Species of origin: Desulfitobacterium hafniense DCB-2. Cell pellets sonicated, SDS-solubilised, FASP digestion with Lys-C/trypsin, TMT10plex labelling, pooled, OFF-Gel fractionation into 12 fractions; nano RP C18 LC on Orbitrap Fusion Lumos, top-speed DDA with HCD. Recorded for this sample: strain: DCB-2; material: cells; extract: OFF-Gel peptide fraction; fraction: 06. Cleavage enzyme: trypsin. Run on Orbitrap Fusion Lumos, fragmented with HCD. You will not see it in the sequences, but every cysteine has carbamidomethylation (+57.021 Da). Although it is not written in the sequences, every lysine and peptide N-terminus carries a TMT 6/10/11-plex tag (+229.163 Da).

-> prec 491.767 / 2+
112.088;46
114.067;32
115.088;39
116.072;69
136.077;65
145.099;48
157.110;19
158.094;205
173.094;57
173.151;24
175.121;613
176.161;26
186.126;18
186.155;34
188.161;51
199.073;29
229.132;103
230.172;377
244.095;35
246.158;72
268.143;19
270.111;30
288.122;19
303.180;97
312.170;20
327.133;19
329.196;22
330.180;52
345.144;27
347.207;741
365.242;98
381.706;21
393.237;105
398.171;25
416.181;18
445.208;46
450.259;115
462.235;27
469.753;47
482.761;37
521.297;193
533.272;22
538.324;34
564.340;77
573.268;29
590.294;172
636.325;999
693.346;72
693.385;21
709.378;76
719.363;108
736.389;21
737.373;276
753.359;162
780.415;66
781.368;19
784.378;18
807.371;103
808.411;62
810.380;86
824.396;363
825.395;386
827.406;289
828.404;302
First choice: YGADTAR (confidence 99%)
Modified residues: only the fixed ones
Formula: C39[13C]4H68N11[15N]O14
Monoisotopic mass: 981.5082 Da
Explained intensity: 66%
Residues whose order the peaks leave open: none
Assignments: y1 at 175.121 | y2 at 246.158 | y3 at 347.207 | y4 at 462.235 | y5 at 533.272 | y6 at 590.294 | b1 at 393.237 | b2 at 450.259 | b3 at 521.297 | b4 at 636.325 | b5 at 737.373 | b6 at 808.411 | y1-H2O at 157.110 | y1-NH3 at 158.094 | y2-NH3 at 229.132 | y3-H2O at 329.196 | y3-NH3 at 330.180 | y4-NH3 at 445.208 | y6-NH3 at 573.268 | b5-H2O at 719.363 | a1 at 365.242 | a5 at 709.378 | a6 at 780.415 | precursor-H2O²⁺ at 482.761 | int TA-CO at 145.099 | int TA at 173.094 | int GAD at 244.095 | int ADT-H2O at 270.111 | int ADT at 288.122 | int GADT at 345.144 | immonium R-NH3 at 112.088 | immonium Y at 136.077 | intact tag at 230.172